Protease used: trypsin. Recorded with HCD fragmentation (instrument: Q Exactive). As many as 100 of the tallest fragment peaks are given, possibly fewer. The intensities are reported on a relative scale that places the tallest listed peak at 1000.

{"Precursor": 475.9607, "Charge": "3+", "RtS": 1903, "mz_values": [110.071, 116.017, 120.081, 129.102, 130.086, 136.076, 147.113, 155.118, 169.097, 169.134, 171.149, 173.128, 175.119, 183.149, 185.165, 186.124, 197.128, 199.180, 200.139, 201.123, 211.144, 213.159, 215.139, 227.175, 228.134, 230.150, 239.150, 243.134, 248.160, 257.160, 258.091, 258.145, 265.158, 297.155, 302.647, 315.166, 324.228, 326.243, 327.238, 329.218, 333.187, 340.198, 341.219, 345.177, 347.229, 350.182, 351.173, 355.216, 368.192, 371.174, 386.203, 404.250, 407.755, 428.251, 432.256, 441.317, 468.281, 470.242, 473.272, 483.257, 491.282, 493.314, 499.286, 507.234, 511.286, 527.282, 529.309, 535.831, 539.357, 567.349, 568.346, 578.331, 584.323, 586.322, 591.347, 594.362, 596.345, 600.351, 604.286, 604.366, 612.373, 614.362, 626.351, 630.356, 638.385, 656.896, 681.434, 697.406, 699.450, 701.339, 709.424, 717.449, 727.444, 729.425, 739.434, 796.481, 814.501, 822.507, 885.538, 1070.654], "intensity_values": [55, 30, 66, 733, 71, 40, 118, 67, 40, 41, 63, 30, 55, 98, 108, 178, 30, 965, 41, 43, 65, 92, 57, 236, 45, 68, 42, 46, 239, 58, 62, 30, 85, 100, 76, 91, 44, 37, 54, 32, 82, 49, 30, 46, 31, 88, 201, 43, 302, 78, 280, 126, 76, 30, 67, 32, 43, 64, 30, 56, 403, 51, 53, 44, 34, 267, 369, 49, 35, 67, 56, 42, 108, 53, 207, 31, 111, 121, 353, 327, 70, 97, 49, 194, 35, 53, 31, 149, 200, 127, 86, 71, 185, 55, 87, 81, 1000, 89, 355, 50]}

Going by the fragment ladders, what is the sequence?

The 3+ precursor at m/z 475.9607 corresponds to a neutral mass of 1424.860 Da.

y ladder (C-terminus first), start = water + proton (19.018):
y1 147.113: +128.095 = K
y2 248.160: +101.047 = T
y3 347.229: +99.069 = V
y4 404.250: +57.021 = G
y5 491.282: +87.032 = S
y6 604.366: +113.084 = L/I
y7 717.449: +113.083 = L/I
y8 814.501: +97.052 = P
y9 885.538: +71.037 = A
y11 1070.654: +185.116 = maybe G + K; order not shown
Last y -> MH+ (whole peptide): 355.21 = an unresolved gap

The b series goes from the N-terminus, and its starting value is a proton (1.007):
b2 227.175: +226.168 = a gap consistent with L/I + L/I
b 612.373: +385.198 = an unresolved gap
b 709.424: +97.051 = P
b 822.507: +113.083 = L/I

The complement of y 1070.654 lies 129.05 from b 227.175: E

That gives [226.168]E[185.116]APLLSGVTK; these steps do not settle the rest. Read L as L or I.

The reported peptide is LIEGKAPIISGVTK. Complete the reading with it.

226.168 Da is LI, whose residues add up to 226.168.
185.116 Da is GK, whose residues add up to 185.116.
Peptide mass: 1424.860 Da (calculated).

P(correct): 0.99
Annotation:
  814.501 y8
  199.180 a2
  129.102 y1-18
  491.282 y5
  885.538 y9
  604.366 y6
  386.203 int EGKA
  248.160 y2
  227.175 b2
  591.347 y12-18(2+)
  186.124 int GK
  404.250 y4
  600.351 y12(2+)
  147.113 y1
  297.155 int EGK-18
  183.149 int PI-28
  315.166 int EGK
  822.507 b8
  709.424 b7
  407.755 y8(2+)
  130.086 y1-17
  717.449 y7
  612.373 b6
  230.150 y2-18
  567.349 int PIISGV
  211.144 int PI
  257.160 int GKA
  215.139 int IE-28
  656.896 y13(2+)
  1070.654 y11
  535.831 y11(2+)
  243.134 int IE
  345.177 int SGVT
  324.228 int PII
  355.216 b7(2+)
  468.281 int PIISG
  200.139 int KA
  169.097 int AP
  329.218 y3-18
  347.229 y3
  594.362 b6-18
  473.272 y5-18
  428.251 int IEGK
  258.145 int ISG
Likely co-fragmented peptide: SIRGLSLPPAC[Carbamidomethyl]TR, 3+, precursor 476.60. Ions: y1 175.119, b2 201.123, y4 507.234, y5 604.286, b6 614.362, y6 701.339, b7 727.444